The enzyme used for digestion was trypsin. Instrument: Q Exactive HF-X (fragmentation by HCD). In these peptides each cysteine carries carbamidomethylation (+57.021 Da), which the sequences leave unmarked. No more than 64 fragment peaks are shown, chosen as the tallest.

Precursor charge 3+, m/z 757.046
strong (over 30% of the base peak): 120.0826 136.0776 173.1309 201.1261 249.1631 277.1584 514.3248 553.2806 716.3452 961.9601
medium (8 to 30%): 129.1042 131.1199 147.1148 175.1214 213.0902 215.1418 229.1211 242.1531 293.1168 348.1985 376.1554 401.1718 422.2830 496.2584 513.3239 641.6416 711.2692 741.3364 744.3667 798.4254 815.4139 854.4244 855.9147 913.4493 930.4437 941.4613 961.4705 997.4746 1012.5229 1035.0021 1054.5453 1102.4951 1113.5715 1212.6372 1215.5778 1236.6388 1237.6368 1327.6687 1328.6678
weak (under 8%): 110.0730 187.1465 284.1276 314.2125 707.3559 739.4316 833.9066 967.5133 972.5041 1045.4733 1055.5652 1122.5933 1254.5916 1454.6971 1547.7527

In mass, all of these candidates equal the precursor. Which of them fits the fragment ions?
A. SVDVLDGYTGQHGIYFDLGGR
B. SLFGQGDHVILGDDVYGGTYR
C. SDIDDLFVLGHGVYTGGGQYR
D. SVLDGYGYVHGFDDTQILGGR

Answer B: SLFGQGDHVILGDDVYGGTYR. Matched b and y fragment ions: 1 for A, 16 for B, 1 for C and 1 for D.

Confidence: 0.99
Peak assignments: immonium H (110.07); immonium F (120.08); immonium Y (136.08); a2 (173.13); y1 (175.12); b2 (201.13); b3 (348.20); internal-LGDD (401.17); y4 (496.26); y5 (553.28); y6 (716.35); y7 (815.41); y8 (930.44); b9 (941.46); y18²⁺ (961.47); y19²⁺ (1035.00); y9 (1045.47); b10 (1054.55); y10 (1102.50); y11 (1215.58); y12 (1328.67)